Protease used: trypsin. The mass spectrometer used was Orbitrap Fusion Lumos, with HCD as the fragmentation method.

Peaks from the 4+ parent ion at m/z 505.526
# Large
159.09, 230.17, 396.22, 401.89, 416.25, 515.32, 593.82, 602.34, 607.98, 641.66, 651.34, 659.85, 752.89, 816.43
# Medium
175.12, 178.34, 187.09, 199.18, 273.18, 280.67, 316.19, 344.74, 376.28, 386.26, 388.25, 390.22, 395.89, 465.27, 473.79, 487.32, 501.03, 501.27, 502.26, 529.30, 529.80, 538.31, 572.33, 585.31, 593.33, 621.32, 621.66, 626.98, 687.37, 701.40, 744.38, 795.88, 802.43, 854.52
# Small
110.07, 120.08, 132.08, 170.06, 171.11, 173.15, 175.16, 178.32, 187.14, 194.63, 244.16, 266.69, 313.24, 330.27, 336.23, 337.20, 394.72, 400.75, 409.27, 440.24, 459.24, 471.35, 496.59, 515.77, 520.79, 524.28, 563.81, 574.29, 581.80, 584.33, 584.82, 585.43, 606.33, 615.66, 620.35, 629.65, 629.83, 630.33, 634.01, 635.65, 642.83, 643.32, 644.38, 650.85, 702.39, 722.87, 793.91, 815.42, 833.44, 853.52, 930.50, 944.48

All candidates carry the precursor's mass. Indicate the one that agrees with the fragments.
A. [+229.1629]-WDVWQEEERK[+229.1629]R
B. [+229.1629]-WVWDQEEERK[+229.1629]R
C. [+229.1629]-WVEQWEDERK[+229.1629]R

B
Match counts for b and y ions: 16 for A, 21 for B and 12 for C.

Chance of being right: 0.99
Peak assignments:
515.32,b2
159.09,imm(W)
230.17,intact tag
416.25,b1
593.82,y7-NH3²⁺
816.43,b4
401.89,y7³⁺
659.85,y8²⁺
602.34,y7²⁺
651.34,y8-NH3²⁺
752.89,y9²⁺
487.32,a2
473.79,y5²⁺
538.31,y6²⁺
273.18,y4³⁺
175.12,y1
802.43,y10²⁺
529.80,y6-NH3²⁺
388.25,a1
501.27,precursor-NH3⁴⁺
701.40,b3
465.27,y5-NH3²⁺
344.74,y3²⁺
593.33,y7-H2O²⁺
529.30,y6-H2O²⁺
744.38,y9-NH3²⁺
316.19,y5³⁺
501.03,precursor-H2O⁴⁺
502.26,y9³⁺
409.27,y4²⁺
400.75,y4-NH3²⁺
615.66,b10³⁺
793.91,y10-NH3²⁺
336.23,y3-NH3²⁺
440.24,y8³⁺
650.85,y8-H2O²⁺
266.69,y2²⁺
944.48,b5